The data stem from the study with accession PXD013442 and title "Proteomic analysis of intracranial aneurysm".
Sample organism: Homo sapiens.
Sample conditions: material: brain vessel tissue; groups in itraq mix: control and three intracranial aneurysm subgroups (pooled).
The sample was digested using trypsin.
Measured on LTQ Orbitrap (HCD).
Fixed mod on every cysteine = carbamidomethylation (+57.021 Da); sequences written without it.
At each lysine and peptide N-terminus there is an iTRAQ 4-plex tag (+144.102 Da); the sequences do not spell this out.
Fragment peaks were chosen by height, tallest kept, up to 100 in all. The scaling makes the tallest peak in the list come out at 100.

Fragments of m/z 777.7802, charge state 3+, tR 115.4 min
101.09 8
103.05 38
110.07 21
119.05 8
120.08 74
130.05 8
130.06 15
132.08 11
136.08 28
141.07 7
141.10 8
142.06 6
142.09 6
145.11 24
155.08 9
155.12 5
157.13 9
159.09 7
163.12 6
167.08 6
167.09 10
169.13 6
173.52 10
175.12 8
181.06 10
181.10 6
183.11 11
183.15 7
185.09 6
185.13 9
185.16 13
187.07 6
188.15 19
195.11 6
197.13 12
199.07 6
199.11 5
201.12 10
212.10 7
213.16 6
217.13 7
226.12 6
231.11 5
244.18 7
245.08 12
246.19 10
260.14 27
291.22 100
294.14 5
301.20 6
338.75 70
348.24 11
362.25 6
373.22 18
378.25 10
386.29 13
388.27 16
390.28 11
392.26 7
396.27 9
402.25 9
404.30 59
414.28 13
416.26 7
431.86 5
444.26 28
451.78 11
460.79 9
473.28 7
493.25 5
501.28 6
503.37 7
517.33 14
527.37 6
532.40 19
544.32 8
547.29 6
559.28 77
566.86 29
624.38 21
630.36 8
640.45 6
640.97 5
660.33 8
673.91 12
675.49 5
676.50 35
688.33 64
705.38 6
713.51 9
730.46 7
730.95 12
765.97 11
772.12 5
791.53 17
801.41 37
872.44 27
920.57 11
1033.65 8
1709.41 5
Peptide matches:
1) DLADELALVDVIEDKLK (0.99)
Modifications: only the fixed ones | Molecular formula: C96[13C]9H179N22[15N]3O33 | Theoretical neutral mass: 2330.3310 Da | Mass error: -5.2 ppm | Intensity explained: 56% | Bond coverage: 16 of 16 | Species: Homo sapiens | Measured neutral mass: 2330.319 Da
Peaks accounted for:
145.11: cleaved tag
157.13: internal LA-CO
185.13: internal LA
185.16: internal LV-CO
187.07: internal AD
213.16: internal LV
245.08: internal DE
260.14: b1
291.22: y1
338.75: y3(2+)
373.22: b2
386.29: y2-H2O
396.27: y4(2+)
404.30: y2
416.26: a3
444.26: b3
451.78: y5-H2O(2+)
460.79: y5(2+)
517.33: y6(2+)
559.28: b4
566.86: y7(2+)
624.38: y8(2+)
630.36: internal IEDK
660.33: a5
673.91: y9(2+)
676.50: y3
688.33: b5
730.46: y10(2+)
730.95: y10(2+) iso1
765.97: y11(2+)
791.53: y4
801.41: b6
872.44: b7
920.57: y5
1033.65: y6